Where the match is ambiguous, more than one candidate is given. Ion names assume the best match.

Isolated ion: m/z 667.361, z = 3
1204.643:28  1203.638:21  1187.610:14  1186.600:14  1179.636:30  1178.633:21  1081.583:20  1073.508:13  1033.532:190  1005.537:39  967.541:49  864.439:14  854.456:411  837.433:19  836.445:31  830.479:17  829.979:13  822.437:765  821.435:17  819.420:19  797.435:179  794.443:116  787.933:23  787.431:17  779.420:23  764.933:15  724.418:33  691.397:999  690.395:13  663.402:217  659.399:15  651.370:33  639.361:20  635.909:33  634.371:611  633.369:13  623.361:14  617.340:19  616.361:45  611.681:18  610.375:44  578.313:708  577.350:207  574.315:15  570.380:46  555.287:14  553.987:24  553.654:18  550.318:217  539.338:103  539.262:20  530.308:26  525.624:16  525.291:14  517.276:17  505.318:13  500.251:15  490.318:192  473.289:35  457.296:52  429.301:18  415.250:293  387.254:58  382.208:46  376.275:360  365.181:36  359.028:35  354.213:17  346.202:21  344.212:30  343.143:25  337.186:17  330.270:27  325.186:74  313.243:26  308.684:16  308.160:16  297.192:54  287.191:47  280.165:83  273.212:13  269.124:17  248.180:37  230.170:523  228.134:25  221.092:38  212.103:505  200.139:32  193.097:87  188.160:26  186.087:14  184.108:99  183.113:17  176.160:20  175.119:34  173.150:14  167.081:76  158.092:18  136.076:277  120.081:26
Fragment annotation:
136.076	Imm-Y
184.108	internal PN-CO
193.097	internal GY-CO
200.139	internal NI-CO
212.103	internal PN
221.092	internal GY
228.134	internal NI
230.170	whole tag
287.191	b1
308.684	y4-H2O++
325.186	internal PNI
343.143	internal MPN
376.275	y1
382.208	internal PNIG
387.254	a2
415.250	b2
473.289	y2-NH3
490.318	y2
550.318	a3
577.350	y3
578.313	b3
616.361	y4-H2O
617.340	y4-NH3
634.371	y4
663.402	a4
691.397	b4
779.420	y5-H2O
794.443	a5
797.435	y5
822.437	b5
836.445	y6-H2O
837.433	y6-NH3
854.456	y6
967.541	y7
1005.537	a7
1033.532	b7
1081.583	y8
1178.633	y9
1179.636	y9 isotope
1203.638	b9
1204.643	b9 isotope
Peptide matches:
1) [TMT6plex]-GQYLMPNIGYGSNK[TMT6plex] - 0.99
Mods: a TMT 6/10/11-plex tag on the N-terminus and a TMT 6/10/11-plex tag on K14
Elemental formula: C84[13C]8H144N20[15N]2O25S
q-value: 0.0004
Precursor neutral mass: 1999.061 Da
Residues whose order the peaks leave open: none

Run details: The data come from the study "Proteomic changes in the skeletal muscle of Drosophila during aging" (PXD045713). Sample from Drosophila melanogaster. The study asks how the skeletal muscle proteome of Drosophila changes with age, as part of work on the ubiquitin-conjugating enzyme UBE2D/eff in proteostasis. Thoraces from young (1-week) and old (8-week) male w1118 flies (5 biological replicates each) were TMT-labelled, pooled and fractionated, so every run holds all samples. Sample details: run type: fraction series; strain: w1118; material: thorax (skeletal muscle), male; mixed conditions: age 1 week and 8 weeks; fraction: 8. Digestion: trypsin. Note that the data were acquired on Orbitrap Fusion with HCD fragmentation.